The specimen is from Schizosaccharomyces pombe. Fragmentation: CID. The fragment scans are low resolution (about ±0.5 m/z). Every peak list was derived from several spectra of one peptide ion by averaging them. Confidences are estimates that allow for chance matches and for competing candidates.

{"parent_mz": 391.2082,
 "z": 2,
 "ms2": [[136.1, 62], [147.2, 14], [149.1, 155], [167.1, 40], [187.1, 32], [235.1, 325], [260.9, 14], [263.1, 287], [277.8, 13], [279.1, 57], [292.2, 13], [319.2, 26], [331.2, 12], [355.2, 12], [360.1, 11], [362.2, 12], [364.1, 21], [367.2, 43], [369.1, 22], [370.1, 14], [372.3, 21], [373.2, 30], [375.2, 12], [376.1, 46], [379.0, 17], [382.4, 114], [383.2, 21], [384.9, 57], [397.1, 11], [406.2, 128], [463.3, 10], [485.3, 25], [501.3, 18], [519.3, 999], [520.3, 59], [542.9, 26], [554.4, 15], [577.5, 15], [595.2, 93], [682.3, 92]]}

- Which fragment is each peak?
  319.2 is y3+; 406.2 is y4+; 519.3 is y5+; 682.3 is y6+; 263.1 is b2+; 376.1 is b3+; 463.3 is b4+; 520.3 is b5+; 235.1 is a2+; 382.4 is precursor-H2O++; 136.1 is imm. Y

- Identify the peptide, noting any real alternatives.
  VYLSGDK
Match confidence: almost certain

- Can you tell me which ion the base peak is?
  m/z 519.3 is assigned as y5+, that is, the last 5 residues (LSGDK), charge 1+.

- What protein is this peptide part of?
  H/ACA ribonucleoprotein complex subunit gar1 (gar1, Q06975), residues 102 to 108.